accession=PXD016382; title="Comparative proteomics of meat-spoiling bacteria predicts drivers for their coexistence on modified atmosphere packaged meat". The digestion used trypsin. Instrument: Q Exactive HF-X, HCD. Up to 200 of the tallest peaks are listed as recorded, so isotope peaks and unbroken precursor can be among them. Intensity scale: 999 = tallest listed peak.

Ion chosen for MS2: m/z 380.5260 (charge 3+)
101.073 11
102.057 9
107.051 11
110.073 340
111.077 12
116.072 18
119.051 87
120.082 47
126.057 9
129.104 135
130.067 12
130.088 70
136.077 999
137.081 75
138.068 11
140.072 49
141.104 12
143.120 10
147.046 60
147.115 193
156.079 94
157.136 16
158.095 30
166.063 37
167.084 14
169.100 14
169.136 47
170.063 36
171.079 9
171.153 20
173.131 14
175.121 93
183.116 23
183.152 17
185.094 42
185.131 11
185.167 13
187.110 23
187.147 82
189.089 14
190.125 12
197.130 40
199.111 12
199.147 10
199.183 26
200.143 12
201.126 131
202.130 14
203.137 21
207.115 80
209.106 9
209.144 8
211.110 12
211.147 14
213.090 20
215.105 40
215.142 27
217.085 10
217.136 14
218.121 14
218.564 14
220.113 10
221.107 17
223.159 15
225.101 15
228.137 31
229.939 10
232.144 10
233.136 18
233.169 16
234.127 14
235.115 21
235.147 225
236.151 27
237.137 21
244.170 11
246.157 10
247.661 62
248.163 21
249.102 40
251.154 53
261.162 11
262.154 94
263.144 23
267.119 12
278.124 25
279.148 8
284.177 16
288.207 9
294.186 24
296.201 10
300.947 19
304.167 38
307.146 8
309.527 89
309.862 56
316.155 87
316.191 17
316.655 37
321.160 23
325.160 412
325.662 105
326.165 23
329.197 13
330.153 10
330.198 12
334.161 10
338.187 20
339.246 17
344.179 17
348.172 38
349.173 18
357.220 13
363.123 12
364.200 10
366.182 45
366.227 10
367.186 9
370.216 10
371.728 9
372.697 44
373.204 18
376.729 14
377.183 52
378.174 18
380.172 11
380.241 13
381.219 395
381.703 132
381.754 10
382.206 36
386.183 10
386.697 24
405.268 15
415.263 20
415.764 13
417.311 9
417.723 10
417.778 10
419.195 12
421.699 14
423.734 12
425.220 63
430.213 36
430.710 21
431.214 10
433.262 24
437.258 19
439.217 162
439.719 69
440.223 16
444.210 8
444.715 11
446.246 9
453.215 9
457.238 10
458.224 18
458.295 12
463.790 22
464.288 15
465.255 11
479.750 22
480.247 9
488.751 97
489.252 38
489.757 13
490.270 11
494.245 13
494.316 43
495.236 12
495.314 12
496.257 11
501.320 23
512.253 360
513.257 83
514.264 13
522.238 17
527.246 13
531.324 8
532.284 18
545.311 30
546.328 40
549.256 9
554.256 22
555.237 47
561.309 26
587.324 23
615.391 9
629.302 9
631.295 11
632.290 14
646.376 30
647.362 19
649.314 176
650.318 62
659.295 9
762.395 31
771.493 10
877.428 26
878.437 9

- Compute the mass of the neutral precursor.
  M = (m/z − 1.00728) × 3 = 1138.556 Da.

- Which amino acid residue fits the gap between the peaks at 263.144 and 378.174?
  The gap equals 115.030 and corresponds to aspartate (D), which has a residue mass of 115.027.

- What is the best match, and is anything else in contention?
  YVDIHSSYR (confidence 0.99)

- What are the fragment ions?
  110.073 is imm. H, 111.077 is imm. H 13C, 136.077 is imm. Y, 137.081 is imm. Y 13C, 158.095 is y1-NH3, 175.121 is y1, 187.110 is internal VD-CO, 215.105 is internal VD, 223.159 is internal IH-CO, 225.101 is internal HS, 235.147 is a2, 236.151 is a2 13C, 251.154 is internal IH, 263.144 is b2, 316.155 is y5-H2O^2, 316.655 is y5-H2O^2 13C, 321.160 is y2-NH3, 325.160 is y5^2, 325.662 is y5^2 13C, 326.165 is y5^2 13C2, 338.187 is y2, 366.182 is internal DIH, 367.186 is internal DIH 13C, 372.697 is y6-H2O^2, 378.174 is b3, 425.220 is y3, 430.213 is y7-H2O^2, 439.217 is y7^2, 439.719 is y7^2 13C, 440.223 is y7^2 13C2, 453.215 is internal DIHS, 465.255 is internal VDIH, 479.750 is y8-H2O^2, 480.247 is y8-H2O^2 13C, 488.751 is y8^2, 489.252 is y8^2 13C, 489.757 is y8^2 13C2, 494.245 is y4-H2O, 512.253 is y4, 513.257 is y4 13C, 514.264 is y4 13C2, 632.290 is y5-NH3, 649.314 is y5, 650.318 is y5 13C, 762.395 is y6, 877.428 is y7, 878.437 is y7 13C